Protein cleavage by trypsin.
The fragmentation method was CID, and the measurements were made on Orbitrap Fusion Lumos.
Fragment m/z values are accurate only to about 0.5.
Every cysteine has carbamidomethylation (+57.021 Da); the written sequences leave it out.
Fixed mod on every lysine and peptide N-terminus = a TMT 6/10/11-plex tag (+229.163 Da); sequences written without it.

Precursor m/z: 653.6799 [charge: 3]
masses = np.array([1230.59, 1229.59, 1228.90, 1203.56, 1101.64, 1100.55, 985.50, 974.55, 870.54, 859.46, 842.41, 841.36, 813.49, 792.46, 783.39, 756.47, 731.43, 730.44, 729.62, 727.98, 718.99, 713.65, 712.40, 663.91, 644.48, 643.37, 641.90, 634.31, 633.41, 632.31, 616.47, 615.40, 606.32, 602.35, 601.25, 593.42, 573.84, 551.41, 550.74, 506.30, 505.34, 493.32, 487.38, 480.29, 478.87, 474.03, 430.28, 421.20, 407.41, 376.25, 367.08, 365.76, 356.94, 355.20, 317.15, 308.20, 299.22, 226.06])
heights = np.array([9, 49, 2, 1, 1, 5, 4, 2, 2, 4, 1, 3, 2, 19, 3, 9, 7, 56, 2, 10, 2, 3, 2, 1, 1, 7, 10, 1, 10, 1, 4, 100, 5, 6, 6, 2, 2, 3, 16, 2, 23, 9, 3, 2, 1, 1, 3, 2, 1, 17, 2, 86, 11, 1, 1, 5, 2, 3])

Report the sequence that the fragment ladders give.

For precursor m/z 653.6799 and charge 3+: neutral mass 1958.018 Da.

y series, C-terminal end first, starting from the mass of water plus a proton (19.018):
y1 376.25: +357.23 = K(+229.16)
y2 505.34: +129.09 = E
y3 633.41: +128.07 = Q
y4 730.44: +97.03 = P
y5 859.46: +129.02 = E
y? 1203.56: +344.10 = a gap, not read here
Gap between the last y ion and the whole peptide (MH+): 755.47 = a gap, not read here

Stepping through the b ions from the N-terminus, beginning from a proton (1.007):
b2 480.29: +479.28 = a mass that would fit H + L/I, or S + Y, after taking off the terminal +229.16
b3 643.37: +163.08 = Y
b4 756.47: +113.10 = L/I
b5 813.49: +57.02 = G
b6 870.54: +57.05 = G
b7 985.50: +114.96 = D
b8 1100.55: +115.05 = D
b9 1229.59: +129.04 = E

The steps fix (479.28 Da)YLGGDDEPQEK, where a mass stands for residues that they leave open. Leu and Ile weigh the same, so both are written L.

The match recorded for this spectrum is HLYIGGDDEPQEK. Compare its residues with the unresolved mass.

(tmt)-HL weighs 479.306, for the gap of 479.28.
Peptide mass: 1958.015 Da (calculated).

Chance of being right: 0.99
Fragment matches:
365.76: y4²⁺
376.25: y1
430.28: y5²⁺
480.29: b2
487.38: y2-H2O
493.32: b7²⁺
505.34: y2
506.30: y2 isotope
550.74: b8²⁺
606.32: b9-H2O²⁺
615.40: a3 or b9²⁺
633.41: y3
634.31: y3 isotope
643.37: b3
644.48: b3 isotope
718.99: b11-H2O²⁺
727.98: b11²⁺
730.44: y4
756.47: b4
783.39: b12-H2O²⁺
792.46: b12²⁺
813.49: b5
841.36: y5-H2O
842.41: y5-H2O isotope
859.46: y5
870.54: b6
985.50: b7
1100.55: b8
1101.64: b8 isotope
1203.56: y9
1229.59: b9
1230.59: b9 isotope